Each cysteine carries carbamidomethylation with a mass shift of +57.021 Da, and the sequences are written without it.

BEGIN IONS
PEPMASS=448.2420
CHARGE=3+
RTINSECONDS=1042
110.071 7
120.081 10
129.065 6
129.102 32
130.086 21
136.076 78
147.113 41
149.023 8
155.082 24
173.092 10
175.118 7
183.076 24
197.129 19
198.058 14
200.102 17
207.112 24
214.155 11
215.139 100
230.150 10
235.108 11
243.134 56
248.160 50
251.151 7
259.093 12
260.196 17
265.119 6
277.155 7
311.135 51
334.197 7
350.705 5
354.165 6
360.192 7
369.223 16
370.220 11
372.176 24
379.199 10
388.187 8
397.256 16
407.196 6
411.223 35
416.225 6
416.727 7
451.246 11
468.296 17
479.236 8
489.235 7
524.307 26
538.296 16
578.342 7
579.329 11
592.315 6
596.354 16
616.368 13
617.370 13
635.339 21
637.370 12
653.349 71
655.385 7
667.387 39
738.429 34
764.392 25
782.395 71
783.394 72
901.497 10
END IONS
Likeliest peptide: EAQLYAAQAHLK [99%]
Monoisotopic mass: 1341.7041 Da; Backbone bonds with an ion: 8 of 11; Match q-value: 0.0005; Organism: Homo sapiens; Order not fixed by the main ion series: E1-L4
Peak annotations:
110.071	Imm-H
129.102	y1-H2O
130.086	y1-NH3
136.076	Imm-Y
147.113	y1
173.092	a2
183.076	b2-H2O
260.196	y2
311.135	b3-H2O
334.197	y6++
397.256	y3
451.246	y8++
468.296	y4
579.329	y5-NH3
596.354	y5
667.387	y6
738.429	y7
901.497	y8

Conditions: Species: Homo sapiens. Recorded for this sample: strain: HEK293T; material: cell lysate immunoprecipitate; genotype: Flag-DCLK1 overexpression; extract: co-immunoprecipitation. Enzymatic digestion was performed using trypsin. Measured on Q Exactive Plus (HCD).